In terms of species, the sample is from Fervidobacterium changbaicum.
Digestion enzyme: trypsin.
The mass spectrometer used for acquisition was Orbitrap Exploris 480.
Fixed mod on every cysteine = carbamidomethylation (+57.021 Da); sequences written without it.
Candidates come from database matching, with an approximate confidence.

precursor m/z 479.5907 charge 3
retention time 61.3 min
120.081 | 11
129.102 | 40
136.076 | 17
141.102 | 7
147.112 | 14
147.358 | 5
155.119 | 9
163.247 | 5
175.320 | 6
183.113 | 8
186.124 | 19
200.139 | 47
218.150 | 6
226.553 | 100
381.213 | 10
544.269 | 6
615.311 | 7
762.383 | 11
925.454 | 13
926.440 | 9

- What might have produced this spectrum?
  NIVGKYFAYYAK, 0.99

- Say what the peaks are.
  200.14 is a2; 129.10 is y1-18; 186.12 is int GK; 136.08 is imm(Y); 147.11 is y1; 925.45 is y7; 762.38 is y6; 120.08 is imm(F); 381.21 is y3; 615.31 is y5; 544.27 is y4; 218.15 is y2

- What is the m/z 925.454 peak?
  m/z 925.454 represents y7, namely the last 7 residues (YFAYYAK), charge 1+.

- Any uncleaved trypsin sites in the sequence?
  The peptide has 1, after K5.

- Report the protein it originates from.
  Peptidase S8 (CBS1_04240, A0ABX5QRB4), residues 494 to 505.

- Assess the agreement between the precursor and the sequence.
  By calculation the m/z is 479.5906, which means an error of +0.2 ppm.